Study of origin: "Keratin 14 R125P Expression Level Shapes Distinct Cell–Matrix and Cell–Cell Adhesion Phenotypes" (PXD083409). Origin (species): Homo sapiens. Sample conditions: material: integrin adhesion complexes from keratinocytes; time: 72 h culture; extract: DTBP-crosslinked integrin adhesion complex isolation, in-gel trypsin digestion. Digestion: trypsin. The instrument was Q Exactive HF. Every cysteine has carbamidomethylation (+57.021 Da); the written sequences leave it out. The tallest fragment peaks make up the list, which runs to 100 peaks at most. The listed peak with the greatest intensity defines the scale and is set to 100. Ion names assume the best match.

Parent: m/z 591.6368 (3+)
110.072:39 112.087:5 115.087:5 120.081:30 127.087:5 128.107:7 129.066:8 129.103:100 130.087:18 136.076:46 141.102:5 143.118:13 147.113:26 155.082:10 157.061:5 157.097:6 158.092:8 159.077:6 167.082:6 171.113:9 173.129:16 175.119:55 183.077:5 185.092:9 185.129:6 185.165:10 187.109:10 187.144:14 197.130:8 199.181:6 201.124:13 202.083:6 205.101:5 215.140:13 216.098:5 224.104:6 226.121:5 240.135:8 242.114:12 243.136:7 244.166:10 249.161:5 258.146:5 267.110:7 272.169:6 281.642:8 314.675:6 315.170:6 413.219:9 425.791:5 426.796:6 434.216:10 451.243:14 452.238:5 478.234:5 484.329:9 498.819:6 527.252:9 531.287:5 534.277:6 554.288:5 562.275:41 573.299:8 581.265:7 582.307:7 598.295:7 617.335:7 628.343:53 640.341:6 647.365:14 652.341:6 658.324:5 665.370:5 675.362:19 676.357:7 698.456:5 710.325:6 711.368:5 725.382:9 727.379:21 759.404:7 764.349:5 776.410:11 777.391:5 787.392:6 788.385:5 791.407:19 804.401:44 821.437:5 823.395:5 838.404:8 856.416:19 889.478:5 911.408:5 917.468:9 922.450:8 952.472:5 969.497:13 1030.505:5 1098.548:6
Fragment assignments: y1 +K at 147.113, y3 +HE at 413.219, y4 +N at 527.252, y5 +L at 640.341, y6 +S at 727.379, y7 +E at 856.416, y8 +L at 969.497, y9 +E at 1098.548, b3 +RNY at 434.216, b4 +Q at 562.275, b4++ at 281.642, b5 +L at 675.362, b6 +E at 804.401, y1-H2O at 129.103, y1-NH3 at 130.087, y2-H2O at 258.146, y7-H2O at 838.404, y8-NH3 at 952.472, b5-NH3 at 658.324, a4 at 534.277, a5 at 647.365, a6 at 776.410, immonium H at 110.072, immonium R-NH3 at 112.087, immonium Y at 136.076
Proposed peptide: RNYQLELESLNHEK [very high, 99%]
Mods: none
Theoretical neutral mass: 1771.8853 Da
Share of listed intensity explained: 43%
Bond coverage: 10 of 13
Precursor neutral mass: 1771.889 Da
Order taken from the database: R1-Y3, H12-E13